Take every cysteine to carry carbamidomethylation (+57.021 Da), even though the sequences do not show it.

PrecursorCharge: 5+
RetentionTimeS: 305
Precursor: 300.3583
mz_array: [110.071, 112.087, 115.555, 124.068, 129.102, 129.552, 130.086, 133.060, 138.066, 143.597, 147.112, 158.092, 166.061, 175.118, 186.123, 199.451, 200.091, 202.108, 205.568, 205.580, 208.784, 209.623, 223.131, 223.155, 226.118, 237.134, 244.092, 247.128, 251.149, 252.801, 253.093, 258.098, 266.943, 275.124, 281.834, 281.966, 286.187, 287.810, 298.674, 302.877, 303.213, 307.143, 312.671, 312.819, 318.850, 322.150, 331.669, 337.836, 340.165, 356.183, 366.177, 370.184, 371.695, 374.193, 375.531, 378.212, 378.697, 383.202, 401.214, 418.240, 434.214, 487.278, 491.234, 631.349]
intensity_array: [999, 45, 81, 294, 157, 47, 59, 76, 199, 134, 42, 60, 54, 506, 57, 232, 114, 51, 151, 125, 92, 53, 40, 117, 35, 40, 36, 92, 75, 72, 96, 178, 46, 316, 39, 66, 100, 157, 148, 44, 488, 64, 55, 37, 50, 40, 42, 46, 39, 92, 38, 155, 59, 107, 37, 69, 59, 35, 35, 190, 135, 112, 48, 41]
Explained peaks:
m/z 175.118: y1 +R
m/z 303.213: y2 +K
m/z 418.240: y3 +D
m/z 209.623: y3++
m/z 631.349: y5 +NV
m/z 337.836: y8+++ +HDQ
m/z 375.531: y9+++ +L
m/z 275.124: b2 +HH
m/z 138.066: b2++
m/z 374.193: b3 +V
m/z 487.278: b4 +L
m/z 312.671: b5++ +H
m/z 208.784: b5+++
m/z 370.184: b6++ +D
m/z 247.128: b6+++
m/z 434.214: b7++ +Q
m/z 491.234: b8++ +N
m/z 158.092: y1-NH3
m/z 286.187: y2-NH3
m/z 143.597: y2-NH3++
m/z 401.214: y3-NH3
m/z 371.695: y6-NH3++
m/z 356.183: b3-H2O
m/z 223.155: int(LH-CO)
m/z 237.134: int(HV)
m/z 244.092: int(DQ)
m/z 251.149: int(LH)
m/z 253.093: int(HD)
m/z 366.177: int(LHD)
m/z 110.071: Imm-H
m/z 112.087: Imm-R-NH3
First choice: HHVLHDQNVDKR
Confidence in the match: very strong
Next best: none close
Mods: none | Molecular formula: C63H100N24O19 | Error: -3.0 ppm | Matched intensity: 62% | Backbone bonds with an ion: 10 of 11 | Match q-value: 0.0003 | Protein: 2-oxoglutarate dehydrogenase complex component E1 (Ogdh, Q60597) | Measured neutral mass: 1496.755 Da | Residues the ladder does not order: none

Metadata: Sample origin: Mus musculus. Sample conditions: treatment: anti-MCCA antibody pull-down. Protease: trypsin. Setup: Q Exactive, HCD.